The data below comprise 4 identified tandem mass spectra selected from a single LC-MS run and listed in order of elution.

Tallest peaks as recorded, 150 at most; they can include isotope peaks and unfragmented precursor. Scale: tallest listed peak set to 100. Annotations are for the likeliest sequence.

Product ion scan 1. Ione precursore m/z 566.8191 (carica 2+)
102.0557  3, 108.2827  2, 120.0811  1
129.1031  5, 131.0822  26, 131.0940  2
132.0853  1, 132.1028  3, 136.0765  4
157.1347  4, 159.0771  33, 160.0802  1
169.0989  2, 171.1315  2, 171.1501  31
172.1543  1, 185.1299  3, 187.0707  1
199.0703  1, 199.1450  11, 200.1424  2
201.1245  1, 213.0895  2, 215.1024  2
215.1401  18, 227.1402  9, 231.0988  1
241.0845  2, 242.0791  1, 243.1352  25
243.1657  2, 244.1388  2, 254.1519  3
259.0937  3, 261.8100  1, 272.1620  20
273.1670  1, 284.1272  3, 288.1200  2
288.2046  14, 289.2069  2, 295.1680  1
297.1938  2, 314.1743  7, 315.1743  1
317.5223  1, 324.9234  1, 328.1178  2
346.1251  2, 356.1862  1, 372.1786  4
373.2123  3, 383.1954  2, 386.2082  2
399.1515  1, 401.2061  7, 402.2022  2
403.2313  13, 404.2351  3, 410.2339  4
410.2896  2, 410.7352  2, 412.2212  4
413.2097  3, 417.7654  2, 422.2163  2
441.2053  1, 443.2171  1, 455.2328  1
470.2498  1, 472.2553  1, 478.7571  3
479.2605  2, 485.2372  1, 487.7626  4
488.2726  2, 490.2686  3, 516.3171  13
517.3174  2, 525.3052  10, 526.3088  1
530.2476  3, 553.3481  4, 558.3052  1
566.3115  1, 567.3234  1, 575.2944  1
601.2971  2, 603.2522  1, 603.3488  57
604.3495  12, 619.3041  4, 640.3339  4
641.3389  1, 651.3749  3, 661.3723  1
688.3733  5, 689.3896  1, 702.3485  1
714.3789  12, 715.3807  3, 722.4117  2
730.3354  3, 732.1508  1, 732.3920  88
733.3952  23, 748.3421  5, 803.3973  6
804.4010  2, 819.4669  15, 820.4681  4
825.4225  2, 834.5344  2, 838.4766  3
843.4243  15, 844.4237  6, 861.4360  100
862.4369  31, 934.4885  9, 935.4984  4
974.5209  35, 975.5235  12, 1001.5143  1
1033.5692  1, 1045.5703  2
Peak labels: 132.1028 y(1) +L | 295.1680 y(2) +Y | 651.3749 y(5) +KID | 722.4117 y(6) +A | 819.4669 y(7) +P | 410.2339 y(7)^2 | 934.4885 y(8) +D | 1033.5692 y(9) +V | 199.1450 b(2) +VV | 314.1743 b(3) +D | 838.4766 b(8) | 1001.5143 b(9) +Y | 171.1501 a(2) | 558.3052 p-NH3^2 | 136.0765 immonium Y | 172.1543 a(2) isotope | 315.1743 b(3) isotope | 410.7352 y(7)^2 isotope | 820.4681 y(7) isotope | 935.4984 y(8) isotope
What it could be:
- VVDPAKIDYL [85%]
Bond coverage: 7 of 9 | Protein: Flavorubredoxin (SAMN02745219_01640, A0A1M6G5M6) | Residues whose order the peaks leave open: K6-D8

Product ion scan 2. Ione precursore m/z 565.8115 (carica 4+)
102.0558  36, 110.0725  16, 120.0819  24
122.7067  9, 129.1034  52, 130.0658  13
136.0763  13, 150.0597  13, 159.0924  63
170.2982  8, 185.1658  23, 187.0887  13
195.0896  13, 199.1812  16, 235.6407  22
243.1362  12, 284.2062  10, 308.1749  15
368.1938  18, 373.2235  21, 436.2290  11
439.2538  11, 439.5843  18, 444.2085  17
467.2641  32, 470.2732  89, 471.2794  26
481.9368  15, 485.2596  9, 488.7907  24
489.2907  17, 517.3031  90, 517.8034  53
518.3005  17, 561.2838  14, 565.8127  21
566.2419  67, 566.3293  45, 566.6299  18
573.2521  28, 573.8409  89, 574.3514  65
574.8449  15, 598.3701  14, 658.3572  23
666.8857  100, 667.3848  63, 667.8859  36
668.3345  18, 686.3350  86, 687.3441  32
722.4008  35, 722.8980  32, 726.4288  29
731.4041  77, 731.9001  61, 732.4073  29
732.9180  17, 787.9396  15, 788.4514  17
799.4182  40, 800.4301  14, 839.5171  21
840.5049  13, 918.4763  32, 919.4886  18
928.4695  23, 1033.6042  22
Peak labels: 373.2235 y(3) +PTR | 470.2732 y(4) +P | 235.6407 y(4)^2 | 598.3701 y(5) +K | 726.4288 y(6) +Q | 839.5171 y(7) +L | 488.7907 y(8)^2 +H | 1033.6042 y(9) +G | 517.3031 y(9)^2 | 573.8409 y(10)^2 +L | 666.8857 y(11)^2 +W | 731.4041 y(12)^2 +E | 787.9396 y(13)^2 +L | 444.2085 b(4) | 573.2521 b(5) +E | 686.3350 b(6) +L | 799.4182 b(7) +L | 928.4695 b(8) +E | 658.3572 y(11)-NH3^2 | 722.4008 y(12)-H2O^2 | 668.3345 b(6)-H2O | 565.8127 p^4 | 195.0896 int. GH | 243.1362 int. EL | 308.1749 int. LGH | 436.2290 int. GHLQ | 485.2596 int. EELL | 102.0558 immonium E | 110.0725 immonium H | 159.0924 immonium W | 471.2794 y(4) isotope | 489.2907 y(8)^2 isotope | 517.8034 y(9)^2 isotope | 518.3005 y(9)^2 2nd isotope | 667.3848 y(11)^2 isotope | 667.8859 y(11)^2 2nd isotope | 687.3441 b(6) isotope | 722.8980 y(12)-H2O^2 isotope | 731.9001 y(12)^2 isotope | 732.4073 y(12)^2 2nd isotope
What it could be:
- ADKEELLEWLGHLQKPPTR [99%]
Bond coverage: 13 of 18 | Protein: Metallo-beta-lactamase family protein (SAMN02745219_00658, A0A1M6CFG6) | Residues whose order the peaks leave open: A1-E4, P17-R19

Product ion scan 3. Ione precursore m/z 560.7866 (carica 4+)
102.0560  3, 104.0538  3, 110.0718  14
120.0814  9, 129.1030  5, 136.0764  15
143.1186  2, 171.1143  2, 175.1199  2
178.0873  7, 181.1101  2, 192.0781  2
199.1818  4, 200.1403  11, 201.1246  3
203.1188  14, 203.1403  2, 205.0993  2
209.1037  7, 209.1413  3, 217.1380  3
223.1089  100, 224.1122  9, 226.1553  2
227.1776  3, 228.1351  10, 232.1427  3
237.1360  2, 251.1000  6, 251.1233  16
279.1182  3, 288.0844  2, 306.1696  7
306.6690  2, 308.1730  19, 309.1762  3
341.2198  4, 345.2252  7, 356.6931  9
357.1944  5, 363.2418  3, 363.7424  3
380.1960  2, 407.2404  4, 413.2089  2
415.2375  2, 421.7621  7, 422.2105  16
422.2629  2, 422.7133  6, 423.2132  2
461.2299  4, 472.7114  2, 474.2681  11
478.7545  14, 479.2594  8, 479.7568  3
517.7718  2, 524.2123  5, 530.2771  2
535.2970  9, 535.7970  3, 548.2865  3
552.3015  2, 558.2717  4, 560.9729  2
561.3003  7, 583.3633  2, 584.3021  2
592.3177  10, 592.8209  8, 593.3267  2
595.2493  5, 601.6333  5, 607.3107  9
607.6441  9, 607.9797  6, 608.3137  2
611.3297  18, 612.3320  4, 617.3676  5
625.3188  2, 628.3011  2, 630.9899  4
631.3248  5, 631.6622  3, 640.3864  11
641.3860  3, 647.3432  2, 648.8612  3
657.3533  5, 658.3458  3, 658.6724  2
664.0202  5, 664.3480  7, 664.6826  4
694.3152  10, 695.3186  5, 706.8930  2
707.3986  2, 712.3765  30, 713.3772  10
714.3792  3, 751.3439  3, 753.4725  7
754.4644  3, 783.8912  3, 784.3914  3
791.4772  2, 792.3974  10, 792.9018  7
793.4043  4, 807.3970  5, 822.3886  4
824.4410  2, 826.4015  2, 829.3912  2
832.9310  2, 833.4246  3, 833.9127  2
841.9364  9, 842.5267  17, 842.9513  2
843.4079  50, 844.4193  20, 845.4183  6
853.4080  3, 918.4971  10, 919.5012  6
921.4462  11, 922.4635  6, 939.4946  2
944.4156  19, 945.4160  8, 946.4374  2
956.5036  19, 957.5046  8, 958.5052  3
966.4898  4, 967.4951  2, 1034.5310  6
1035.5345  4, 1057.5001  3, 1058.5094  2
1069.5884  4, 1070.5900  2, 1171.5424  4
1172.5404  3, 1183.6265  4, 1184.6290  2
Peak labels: 175.1199 y(1) +R | 232.1427 y(2) +G | 345.2252 y(3) +L | 474.2681 y(4) +E | 611.3297 y(5) +H | 306.1696 y(5)^2 | 712.3765 y(6) +T | 356.6931 y(6)^2 | 843.4079 y(7) +M | 422.2105 y(7)^2 | 956.5036 y(8) +I | 478.7545 y(8)^2 | 1069.5884 y(9) +L | 535.2970 y(9)^2 | 1183.6265 y(10) +N | 592.3177 y(10)^2 | 648.8612 y(11)^2 +I | 792.3974 y(14)^2 +GDD | 841.9364 y(15)^2 +V | 607.3107 y(16)^3 +H | 630.9899 y(17)^3 +A | 664.0202 y(18)^3 +V | 251.1000 b(2) +SY | 558.2717 b(5) +VAH | 829.3912 b(8) +VGD | 944.4156 b(9) +D | 472.7114 b(9)^2 | 1057.5001 b(10) +I | 1171.5424 b(11) +N | 826.4015 y(7)-NH3 | 413.2089 y(7)-H2O^2 | 783.8912 y(14)-NH3^2 | 832.9310 y(15)-H2O^2 | 833.4246 y(15)-NH3^2 | 223.1089 a(2) | 530.2771 a(5) | 143.1186 int. VA-CO | 171.1143 int. VA | 181.1101 int. AH-CO | 199.1818 int. LI-CO | 200.1403 int. IN-CO | 209.1037 int. AH | 209.1413 int. HV-CO | 227.1776 int. LI | 228.1351 int. IN | 237.1360 int. HV | 288.0844 int. GDD | 308.1730 int. VAH | 341.2198 int. INL | 380.1960 int. HEL | 407.2404 int. VAHV | 102.0560 immonium E | 104.0538 immonium M | 110.0718 immonium H | 136.0764 immonium Y | 224.1122 a(2) isotope | 306.6690 y(5)^2 isotope | 309.1762 int. VAH isotope | 357.1944 y(6)^2 isotope | 422.7133 y(7)^2 isotope | 423.2132 y(7)^2 2nd isotope | 479.2594 y(8)^2 isotope | 479.7568 y(8)^2 2nd isotope | 535.7970 y(9)^2 isotope | 592.8209 y(10)^2 isotope | 593.3267 y(10)^2 2nd isotope | 607.6441 y(16)^3 isotope | 607.9797 y(16)^3 2nd isotope | 608.3137 y(16)^3 3rd isotope | 612.3320 y(5) isotope | 631.3248 y(17)^3 isotope | 631.6622 y(17)^3 2nd isotope | 713.3772 y(6) isotope | 714.3792 y(6) 2nd isotope | 784.3914 y(14)-NH3^2 isotope | 792.9018 y(14)^2 isotope | 793.4043 y(14)^2 2nd isotope | 945.4160 b(9) isotope | 957.5046 y(8) isotope | 958.5052 y(8) 2nd isotope | 1058.5094 b(10) isotope | 1070.5900 y(9) isotope | 1172.5404 b(11) isotope | 1184.6290 y(10) isotope
What it could be:
- SYVAHVGDDINLIMTHELGR [99%]
Bond coverage: 17 of 19 | Residues whose order the peaks leave open: S1-Y2, G7-D8

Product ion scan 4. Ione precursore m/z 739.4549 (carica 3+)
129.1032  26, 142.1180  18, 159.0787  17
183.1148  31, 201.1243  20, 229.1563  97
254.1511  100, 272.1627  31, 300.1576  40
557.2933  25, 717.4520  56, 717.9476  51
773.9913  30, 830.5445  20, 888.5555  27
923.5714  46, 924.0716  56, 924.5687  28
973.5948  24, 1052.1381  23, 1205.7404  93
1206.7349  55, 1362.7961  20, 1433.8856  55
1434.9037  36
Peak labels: 229.1563 y(2) +PL | 1433.8856 y(13) | 717.4520 y(13)^2 | 773.9913 y(14)^2 +L | 830.5445 y(15)^2 +L | 923.5714 y(17)^2 +AD | 1052.1381 y(20)^2 +SAV | 201.1243 b(2) +IS | 272.1627 b(3) +A | 557.2933 b(6) +VAD | 1205.7404 y(11)-H2O | 183.1148 b(2)-H2O | 254.1511 b(3)-H2O | 159.0787 int. SA | 300.1576 int. ADL | 717.9476 y(13)^2 isotope | 924.0716 y(17)^2 isotope | 924.5687 y(17)^2 2nd isotope | 1206.7349 y(11)-H2O isotope
What it could be:
- ISAVADLLPILERIVQAGKPL [90%]
Bond coverage: 8 of 20 | Protein: Chaperonin GroEL (groEL, A0A1M6E6S5) | Residues whose order the peaks leave open: A5-D6, P9-K19, P20-L21

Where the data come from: The sample was sourced from Desulfofundulus sp. TPOSR. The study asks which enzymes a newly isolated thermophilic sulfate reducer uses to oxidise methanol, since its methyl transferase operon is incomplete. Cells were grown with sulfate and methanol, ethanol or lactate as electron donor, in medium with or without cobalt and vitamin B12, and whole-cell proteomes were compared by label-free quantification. Cell pellets sonicated in Tris-HCl, reduced (DTT), denatured (urea), alkylated (acrylamide), protein aggregation capture on magnetic beads, trypsin digestion, C8 cleanup; nanoLC C18 50 min gradient, Orbitrap Exploris 480 MS/MS, label-free quantification. Conditions of this sample: strain: TPOSR (DSM 110707); genome: GCF_011393055.1; material: cells; treatment: methanol (20 mM) as electron donor; time: mid-exponential phase. The enzyme used for digestion was trypsin. Data were collected with HCD fragmentation on Orbitrap Exploris 480.